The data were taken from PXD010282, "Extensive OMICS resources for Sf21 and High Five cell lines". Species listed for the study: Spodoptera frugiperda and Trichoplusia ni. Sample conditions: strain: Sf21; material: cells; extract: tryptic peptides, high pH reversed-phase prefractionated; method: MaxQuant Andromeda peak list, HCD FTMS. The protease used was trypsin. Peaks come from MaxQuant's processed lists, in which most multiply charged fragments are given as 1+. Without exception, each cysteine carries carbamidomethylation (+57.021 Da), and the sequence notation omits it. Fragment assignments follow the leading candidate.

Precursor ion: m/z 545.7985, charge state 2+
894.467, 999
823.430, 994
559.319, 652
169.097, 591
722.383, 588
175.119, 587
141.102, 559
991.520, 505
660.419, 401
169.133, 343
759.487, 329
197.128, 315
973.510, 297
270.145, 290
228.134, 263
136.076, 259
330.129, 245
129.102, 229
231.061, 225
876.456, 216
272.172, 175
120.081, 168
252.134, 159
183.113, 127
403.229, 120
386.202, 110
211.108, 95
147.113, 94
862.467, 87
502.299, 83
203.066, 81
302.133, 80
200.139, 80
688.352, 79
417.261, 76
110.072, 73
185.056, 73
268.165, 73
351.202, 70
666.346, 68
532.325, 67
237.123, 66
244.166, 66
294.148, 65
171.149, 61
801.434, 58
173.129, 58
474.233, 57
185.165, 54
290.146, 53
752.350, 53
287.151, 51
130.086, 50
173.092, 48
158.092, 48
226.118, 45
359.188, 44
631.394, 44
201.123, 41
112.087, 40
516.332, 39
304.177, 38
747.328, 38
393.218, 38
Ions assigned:
175.119 → y(1)
290.146 → y(2)
403.229 → y(3)
502.299 → y(4)
559.319 → y(5)
722.383 → y(6)
823.430 → y(7)
894.467 → y(8)
991.520 → y(9)
197.128 → b(2)
268.165 → b(3)
158.092 → y(1)-NH3
386.202 → y(3)-NH3
876.456 → y(8)-H2O
973.510 → y(9)-H2O
351.202 → b(4)-H2O
169.133 → a(2)
141.102 → internal-PA-CO
169.097 → internal-PA
173.092 → internal-AT
252.134 → internal-PAT-H2O
270.145 → internal-PAT
112.087 → immonium R-NH3
136.076 → immonium Y
Putative peptide: VPATYGVLDR, high
Modified residues: none
Molecular formula: C49H79N13O15
Share of listed intensity explained: 66%
Bond coverage: 9 of 9
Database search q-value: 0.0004
Neutral mass: 1089.582 Da
Order not shown by the fragments: none